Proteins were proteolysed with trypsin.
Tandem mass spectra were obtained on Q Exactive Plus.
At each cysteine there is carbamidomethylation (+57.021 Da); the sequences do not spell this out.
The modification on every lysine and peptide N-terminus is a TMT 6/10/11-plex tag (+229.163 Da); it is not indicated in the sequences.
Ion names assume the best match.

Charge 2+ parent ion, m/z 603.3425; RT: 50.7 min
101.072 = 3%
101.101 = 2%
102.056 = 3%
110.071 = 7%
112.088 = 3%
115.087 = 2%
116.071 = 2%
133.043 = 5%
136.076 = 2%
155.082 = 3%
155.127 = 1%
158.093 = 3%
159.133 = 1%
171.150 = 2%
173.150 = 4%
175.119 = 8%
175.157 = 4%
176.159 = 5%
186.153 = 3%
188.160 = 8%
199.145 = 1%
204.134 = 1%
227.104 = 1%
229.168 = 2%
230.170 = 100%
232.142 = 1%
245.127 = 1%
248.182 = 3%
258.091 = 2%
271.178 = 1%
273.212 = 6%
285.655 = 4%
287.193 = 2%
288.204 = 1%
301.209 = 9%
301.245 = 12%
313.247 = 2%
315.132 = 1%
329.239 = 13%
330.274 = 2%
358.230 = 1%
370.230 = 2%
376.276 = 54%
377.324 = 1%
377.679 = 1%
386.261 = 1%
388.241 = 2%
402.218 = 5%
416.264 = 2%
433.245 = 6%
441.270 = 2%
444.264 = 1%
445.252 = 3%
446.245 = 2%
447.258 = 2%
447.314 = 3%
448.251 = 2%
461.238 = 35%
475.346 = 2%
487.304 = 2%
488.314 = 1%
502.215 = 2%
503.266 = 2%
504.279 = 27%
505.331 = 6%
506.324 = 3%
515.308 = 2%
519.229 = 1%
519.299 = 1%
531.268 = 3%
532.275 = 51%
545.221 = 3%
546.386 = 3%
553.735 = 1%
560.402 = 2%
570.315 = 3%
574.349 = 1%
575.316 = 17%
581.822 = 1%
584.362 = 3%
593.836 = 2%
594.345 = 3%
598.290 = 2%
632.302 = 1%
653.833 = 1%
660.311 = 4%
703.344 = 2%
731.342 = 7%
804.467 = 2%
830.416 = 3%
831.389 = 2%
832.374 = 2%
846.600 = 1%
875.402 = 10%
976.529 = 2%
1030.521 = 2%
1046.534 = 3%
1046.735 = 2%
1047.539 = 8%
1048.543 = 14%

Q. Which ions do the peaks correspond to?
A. 376.276 is y1 +K | 475.346 is y2 +V | 546.386 is y3 +A | 804.467 is y5 +EE | 287.193 is b1 +G | 402.218 is b2 +D | 531.268 is b3 +E | 660.311 is b4 +E | 731.342 is b5 +A | 830.416 is b6 +V | 503.266 is a3 | 703.344 is a5 | 594.345 is prec-H2O^2 | 102.056 is imm E | 230.170 is cleaved tag

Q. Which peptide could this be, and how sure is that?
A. GDEEAVK [confident, 98%]

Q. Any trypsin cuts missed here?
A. No site was missed.

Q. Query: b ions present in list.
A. b1, b2, b3, b4, b5 and b6.

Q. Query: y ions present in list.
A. y1, y2, y3 and y5.